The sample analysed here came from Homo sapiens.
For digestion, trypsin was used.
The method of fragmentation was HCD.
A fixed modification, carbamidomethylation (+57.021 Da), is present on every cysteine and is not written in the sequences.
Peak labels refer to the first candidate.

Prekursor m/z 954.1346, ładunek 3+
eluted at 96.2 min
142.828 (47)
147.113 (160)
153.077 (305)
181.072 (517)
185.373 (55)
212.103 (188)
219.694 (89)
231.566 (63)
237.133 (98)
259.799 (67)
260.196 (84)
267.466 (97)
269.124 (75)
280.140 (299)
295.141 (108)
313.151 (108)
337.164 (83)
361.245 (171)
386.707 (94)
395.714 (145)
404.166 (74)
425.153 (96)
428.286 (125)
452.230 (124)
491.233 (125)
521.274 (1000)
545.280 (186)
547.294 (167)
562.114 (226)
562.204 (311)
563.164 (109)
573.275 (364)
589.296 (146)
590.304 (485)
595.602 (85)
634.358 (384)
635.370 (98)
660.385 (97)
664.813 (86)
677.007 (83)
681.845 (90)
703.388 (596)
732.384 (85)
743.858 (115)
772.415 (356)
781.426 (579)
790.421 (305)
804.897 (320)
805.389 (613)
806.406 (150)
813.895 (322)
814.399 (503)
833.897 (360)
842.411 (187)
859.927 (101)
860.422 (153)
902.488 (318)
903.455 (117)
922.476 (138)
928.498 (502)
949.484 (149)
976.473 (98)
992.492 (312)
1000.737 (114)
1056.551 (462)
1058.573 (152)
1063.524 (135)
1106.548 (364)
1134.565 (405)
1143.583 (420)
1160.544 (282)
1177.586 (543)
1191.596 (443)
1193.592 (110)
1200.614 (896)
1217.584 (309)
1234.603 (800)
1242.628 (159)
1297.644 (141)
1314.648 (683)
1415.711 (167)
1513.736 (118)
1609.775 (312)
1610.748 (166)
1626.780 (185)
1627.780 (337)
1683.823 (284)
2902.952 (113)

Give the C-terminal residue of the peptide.
The residue is lysine (K).

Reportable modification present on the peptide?
Yes, the peptide carries carbamylation on the N-terminus.

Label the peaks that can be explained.
  147.113 y1
  153.077 a1
  181.072 b1
  212.103 internal PN
  260.196 y2
  269.124 internal GPN
  280.140 b2
  295.141 internal PNT-H2O
  313.151 internal PNT
  337.164 b3
  361.245 y3
  386.707 b8-H2O²⁺
  395.714 b8²⁺
  452.230 b9-H2O²⁺
  491.233 b5
  521.274 y4
  589.296 b12²⁺
  590.304 b6
  634.358 y5
  703.388 b7
  772.415 b8-H2O
  781.426 y6
  790.421 b8
  804.897 y14-H2O²⁺
  805.389 y14-NH3²⁺
  813.895 y14²⁺
  814.399 y14²⁺ iso1
  833.897 y15-NH3²⁺
  842.411 y15²⁺
  903.455 b9-H2O
  928.498 y7
  992.492 b10
  1056.551 y8
  1106.548 b11
  1143.583 y9
  1160.544 b12-NH3
  1177.586 b12
  1200.614 y10
  1217.584 b13-NH3
  1234.603 b13
  1297.644 y11-NH3
  1314.648 y11
  1415.711 y12
  1609.775 y14-NH3
  1626.780 y14
  1627.780 y14 iso1
  1683.823 y15

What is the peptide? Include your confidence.
1) [+43.0058]-HVGPGVLSMANAGPNTNGSQFFICTIK | 99%

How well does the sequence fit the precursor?
That is an error of +0.8 ppm, since the calculated m/z is 954.1338.

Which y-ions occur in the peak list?
y1, y2, y3, y4, y5, y6, y7, y8, y9, y10, y11, y12, y14 and y15.